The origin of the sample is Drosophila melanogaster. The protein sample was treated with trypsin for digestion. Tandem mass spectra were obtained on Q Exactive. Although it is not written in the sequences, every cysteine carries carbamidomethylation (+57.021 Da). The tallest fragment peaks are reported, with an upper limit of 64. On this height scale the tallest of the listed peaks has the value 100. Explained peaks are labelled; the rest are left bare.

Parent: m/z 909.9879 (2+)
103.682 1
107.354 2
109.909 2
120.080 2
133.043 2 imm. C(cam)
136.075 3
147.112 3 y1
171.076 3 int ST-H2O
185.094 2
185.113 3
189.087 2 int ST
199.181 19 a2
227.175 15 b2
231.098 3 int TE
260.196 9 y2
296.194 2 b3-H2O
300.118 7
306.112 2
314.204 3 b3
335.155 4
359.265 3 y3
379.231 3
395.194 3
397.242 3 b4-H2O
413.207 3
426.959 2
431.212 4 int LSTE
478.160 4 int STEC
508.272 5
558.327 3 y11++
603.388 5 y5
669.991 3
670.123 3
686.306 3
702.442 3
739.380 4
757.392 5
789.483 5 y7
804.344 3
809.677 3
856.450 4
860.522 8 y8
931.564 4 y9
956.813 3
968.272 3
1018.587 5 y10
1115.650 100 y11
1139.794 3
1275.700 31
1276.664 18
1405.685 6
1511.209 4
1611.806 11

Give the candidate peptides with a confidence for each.
LLSTECPSAASVMLVLK (firm)

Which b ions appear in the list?
b2 and b3.

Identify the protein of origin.
Male fertility factor kl3 (kl-3, A8Y5B7), residues 555 to 571.

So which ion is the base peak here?
m/z 1115.650 is identified as y11, representing the last 11 residues (PSAASVMLVLK), charge 1+.

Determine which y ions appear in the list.
y1, y2, y3, y5, y7, y8, y9, y10 and y11.